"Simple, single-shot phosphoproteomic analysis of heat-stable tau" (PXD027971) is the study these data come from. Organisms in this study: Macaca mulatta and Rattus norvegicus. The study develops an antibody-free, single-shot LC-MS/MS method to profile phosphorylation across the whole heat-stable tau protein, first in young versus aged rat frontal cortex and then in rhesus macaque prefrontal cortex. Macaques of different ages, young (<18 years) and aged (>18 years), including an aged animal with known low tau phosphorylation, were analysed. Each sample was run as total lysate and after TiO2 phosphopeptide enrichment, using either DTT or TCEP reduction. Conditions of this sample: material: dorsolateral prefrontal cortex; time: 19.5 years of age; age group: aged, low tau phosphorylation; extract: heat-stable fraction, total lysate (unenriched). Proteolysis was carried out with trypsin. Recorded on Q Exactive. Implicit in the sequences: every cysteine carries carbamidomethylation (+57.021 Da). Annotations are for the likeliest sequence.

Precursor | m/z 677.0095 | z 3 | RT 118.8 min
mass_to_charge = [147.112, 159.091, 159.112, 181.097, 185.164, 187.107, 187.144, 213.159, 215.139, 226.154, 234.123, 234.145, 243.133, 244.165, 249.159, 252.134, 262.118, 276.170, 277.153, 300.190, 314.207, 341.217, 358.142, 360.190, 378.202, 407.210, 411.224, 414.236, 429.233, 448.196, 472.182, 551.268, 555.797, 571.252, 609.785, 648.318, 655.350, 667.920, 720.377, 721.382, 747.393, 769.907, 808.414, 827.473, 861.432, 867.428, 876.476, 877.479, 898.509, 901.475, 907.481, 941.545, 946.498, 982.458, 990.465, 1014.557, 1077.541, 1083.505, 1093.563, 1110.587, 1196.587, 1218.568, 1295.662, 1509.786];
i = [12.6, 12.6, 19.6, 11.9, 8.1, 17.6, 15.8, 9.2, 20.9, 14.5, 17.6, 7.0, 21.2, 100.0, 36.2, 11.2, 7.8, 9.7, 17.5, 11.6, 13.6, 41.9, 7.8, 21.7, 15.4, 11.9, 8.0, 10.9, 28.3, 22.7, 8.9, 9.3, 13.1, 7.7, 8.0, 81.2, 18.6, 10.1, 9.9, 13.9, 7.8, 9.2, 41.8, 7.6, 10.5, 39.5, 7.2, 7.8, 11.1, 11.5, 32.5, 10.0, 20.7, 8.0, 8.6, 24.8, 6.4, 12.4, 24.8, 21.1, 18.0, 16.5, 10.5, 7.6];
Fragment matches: 147.11 y1 +K, 234.15 y2 +S, 551.27 y5 +STE, 648.32 y6 +P, 747.39 y7 +V, 861.43 y8 +N, 990.47 y9 +E, 1218.57 y11 +PM, 609.79 y11^2, 187.11 b2 +SV, 300.19 b3 +I, 429.23 b4 +E, 411.22 b4-18, 159.11 a2, 358.14 internal-PME, 472.18 internal-PMEN, 571.25 internal-PMENV
Peptide call: SVIEIPTAPMENVPSTESK [firm]
Modifications: none | Formula: C87H145N21O32S | Calculated mass: 2028.0085 Da | Matched intensity: 24% | Cleavages seen: 11 of 18 | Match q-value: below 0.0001 | Order not shown by the fragments: S1-V2, I5-A8, P9-M10, S15-E17
Probably co-isolated: LYTLVLTDPDAPSRKDPK, charge 3, m/z 677.04; its peaks: 244.17 y2, 277.15 b2, 378.20 b3, 827.47 y7, 898.51 y8, 1110.59 y10